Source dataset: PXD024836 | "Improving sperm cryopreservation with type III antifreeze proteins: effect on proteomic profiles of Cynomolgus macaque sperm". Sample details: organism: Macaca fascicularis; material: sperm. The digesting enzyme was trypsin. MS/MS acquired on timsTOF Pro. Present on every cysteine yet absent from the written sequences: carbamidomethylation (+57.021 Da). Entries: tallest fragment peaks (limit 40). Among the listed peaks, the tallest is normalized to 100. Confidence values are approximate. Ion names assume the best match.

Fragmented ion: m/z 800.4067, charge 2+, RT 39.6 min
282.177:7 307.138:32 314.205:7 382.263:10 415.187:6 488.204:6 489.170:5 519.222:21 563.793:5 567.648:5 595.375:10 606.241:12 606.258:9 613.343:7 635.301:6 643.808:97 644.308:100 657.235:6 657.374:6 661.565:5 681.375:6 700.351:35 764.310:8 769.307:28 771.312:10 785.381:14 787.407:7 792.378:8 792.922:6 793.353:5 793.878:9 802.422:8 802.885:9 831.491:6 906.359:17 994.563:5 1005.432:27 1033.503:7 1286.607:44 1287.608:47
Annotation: 307.138 = y2, 519.222 = y4, 606.258 = y5, 769.307 = y6, 906.359 = y7, 1005.432 = y8, 1286.607 = y11, 643.808 = y11^2+, 700.351 = y12^2+, 314.205 = b3, 595.375 = b6, 831.491 = b8, 994.563 = b9, 635.301 = y11-NH3^2+, 282.177 = internal IPA, 644.308 = y11^2+ 13C, 1287.608 = y11 13C
Potential peptides:
* SIIPAIVHYSPDCK (99%)
Formula: C72H114N18O21S
Monoisotopic mass: 1598.8127 Da
Bond coverage: 8 of 13
Observed mass: 1598.799 Da